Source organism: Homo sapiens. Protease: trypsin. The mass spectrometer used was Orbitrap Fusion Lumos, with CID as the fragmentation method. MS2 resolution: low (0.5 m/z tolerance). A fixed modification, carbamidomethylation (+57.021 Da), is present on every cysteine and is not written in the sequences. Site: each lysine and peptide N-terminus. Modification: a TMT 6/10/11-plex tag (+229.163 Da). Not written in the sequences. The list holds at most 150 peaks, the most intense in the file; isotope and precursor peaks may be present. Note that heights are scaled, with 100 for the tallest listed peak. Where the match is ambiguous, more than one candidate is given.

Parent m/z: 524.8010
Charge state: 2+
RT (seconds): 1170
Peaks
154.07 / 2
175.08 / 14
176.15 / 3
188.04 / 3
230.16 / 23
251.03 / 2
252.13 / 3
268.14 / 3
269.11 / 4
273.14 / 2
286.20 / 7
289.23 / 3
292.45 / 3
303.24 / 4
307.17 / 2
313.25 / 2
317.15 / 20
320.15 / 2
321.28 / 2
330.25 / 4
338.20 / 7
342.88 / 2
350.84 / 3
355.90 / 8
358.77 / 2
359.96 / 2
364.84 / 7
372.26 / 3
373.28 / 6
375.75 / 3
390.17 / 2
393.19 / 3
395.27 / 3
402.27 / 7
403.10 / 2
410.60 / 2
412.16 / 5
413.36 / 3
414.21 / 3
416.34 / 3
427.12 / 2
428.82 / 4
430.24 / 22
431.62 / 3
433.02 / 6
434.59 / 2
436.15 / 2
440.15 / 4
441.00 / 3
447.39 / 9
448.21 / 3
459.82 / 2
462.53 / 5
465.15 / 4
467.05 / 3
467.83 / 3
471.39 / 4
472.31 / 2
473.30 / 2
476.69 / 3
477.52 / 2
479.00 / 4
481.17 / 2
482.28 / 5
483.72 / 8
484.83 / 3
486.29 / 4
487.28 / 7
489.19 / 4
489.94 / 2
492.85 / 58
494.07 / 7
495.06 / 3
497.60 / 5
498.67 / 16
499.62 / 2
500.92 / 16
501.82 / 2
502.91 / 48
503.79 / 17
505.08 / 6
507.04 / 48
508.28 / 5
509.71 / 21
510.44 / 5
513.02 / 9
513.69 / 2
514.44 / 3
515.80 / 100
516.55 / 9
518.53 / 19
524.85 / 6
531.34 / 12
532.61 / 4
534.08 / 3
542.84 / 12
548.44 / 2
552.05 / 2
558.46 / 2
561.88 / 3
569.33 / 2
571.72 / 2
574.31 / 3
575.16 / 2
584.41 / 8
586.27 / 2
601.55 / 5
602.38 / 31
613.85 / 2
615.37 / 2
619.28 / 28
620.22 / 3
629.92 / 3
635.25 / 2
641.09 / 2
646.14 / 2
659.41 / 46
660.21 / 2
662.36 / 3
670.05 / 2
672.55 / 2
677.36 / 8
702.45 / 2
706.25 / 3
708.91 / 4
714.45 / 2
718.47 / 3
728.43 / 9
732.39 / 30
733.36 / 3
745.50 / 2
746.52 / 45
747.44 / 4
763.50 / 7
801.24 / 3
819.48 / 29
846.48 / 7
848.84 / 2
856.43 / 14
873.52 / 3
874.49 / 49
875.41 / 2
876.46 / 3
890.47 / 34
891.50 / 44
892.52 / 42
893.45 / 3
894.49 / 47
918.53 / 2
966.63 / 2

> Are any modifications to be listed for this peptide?
Negative.

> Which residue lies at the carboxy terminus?
R, that is, arginine.

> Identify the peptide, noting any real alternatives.
SLTAGSQR
Assignment confidence: 99%

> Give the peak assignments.
175.08 is y1+ +R | 303.24 is y2+ +Q | 447.39 is y4+ +GS | 619.28 is y6+ +TA | 732.39 is y7+ +L | 317.15 is b1+ +S | 430.24 is b2+ +L | 531.34 is b3+ +T | 602.38 is b4+ +A | 659.41 is b5+ +G | 746.52 is b6+ +S | 874.49 is b7+ +Q | 584.41 is b4-H2O+ | 728.43 is b6-H2O+ | 856.43 is b7-H2O+ | 289.23 is a1+ | 402.27 is a2+ | 515.80 is prec-H2O++ | 448.21 is y4+ M+1 | 620.22 is y6+ M+1 | 733.36 is y7+ M+1 | 747.44 is b6+ M+1 | 875.41 is b7+ M+1

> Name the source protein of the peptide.
Queuosine-tRNA galactosyltransferase (B3GNTL1, Q67FW5), residues 264 to 271.

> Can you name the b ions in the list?
b1, b2, b3, b4, b5, b6 and b7.

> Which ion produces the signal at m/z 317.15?
m/z 317.15 is b1+: the first residue (S), charge 1+.

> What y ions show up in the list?
y1, y2, y4, y6 and y7.